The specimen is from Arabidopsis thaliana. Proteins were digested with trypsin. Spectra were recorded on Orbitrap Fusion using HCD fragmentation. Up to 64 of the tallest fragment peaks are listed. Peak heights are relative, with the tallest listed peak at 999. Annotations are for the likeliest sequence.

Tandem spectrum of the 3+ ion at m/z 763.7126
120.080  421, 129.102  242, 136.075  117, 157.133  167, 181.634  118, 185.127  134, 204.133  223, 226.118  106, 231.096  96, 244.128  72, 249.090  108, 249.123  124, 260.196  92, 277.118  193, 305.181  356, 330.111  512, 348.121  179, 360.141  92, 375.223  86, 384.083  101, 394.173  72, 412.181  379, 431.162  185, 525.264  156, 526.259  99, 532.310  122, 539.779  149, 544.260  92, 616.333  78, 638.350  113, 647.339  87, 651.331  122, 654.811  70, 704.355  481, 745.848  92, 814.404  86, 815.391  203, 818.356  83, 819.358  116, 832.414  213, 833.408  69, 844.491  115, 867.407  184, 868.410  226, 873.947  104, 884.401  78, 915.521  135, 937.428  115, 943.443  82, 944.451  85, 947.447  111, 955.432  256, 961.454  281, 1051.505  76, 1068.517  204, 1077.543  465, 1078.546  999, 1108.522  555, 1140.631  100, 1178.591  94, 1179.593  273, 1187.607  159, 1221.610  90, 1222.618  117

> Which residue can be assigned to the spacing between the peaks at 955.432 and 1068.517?
Between the peaks lies a gap of 113.085, matching leucine or isoleucine (L/I), for which the residue mass is 113.084.

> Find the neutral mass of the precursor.
The neutral mass is 2288.116 Da, from (m/z − 1.00728) × 3.

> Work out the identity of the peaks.
204.133 y2 +GK
305.181 y3 +T
532.310 y5 +NI
647.339 y6 +D
704.355 y7 +G
832.414 y8 +Q
961.454 y9 +E
1108.522 y10 +F
1221.610 y11 +I
185.127 b2 +AL
544.260 b5 +TEE
955.432 b10
1068.517 b11 +L
129.102 y1-H2O
814.404 y8-H2O
815.391 y8-NH3
943.443 y9-H2O
937.428 b10-H2O
157.133 a2
226.118 PAG internal
360.141 TEE internal
412.181 PAGAD internal
525.264 PAGADL internal
120.080 imm F
944.451 y9-H2O iso1
1222.618 y11 iso1

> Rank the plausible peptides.
#1 ALTEEPAGADLIFEQGDNITGK, 0.99

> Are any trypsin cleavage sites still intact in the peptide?
There are none.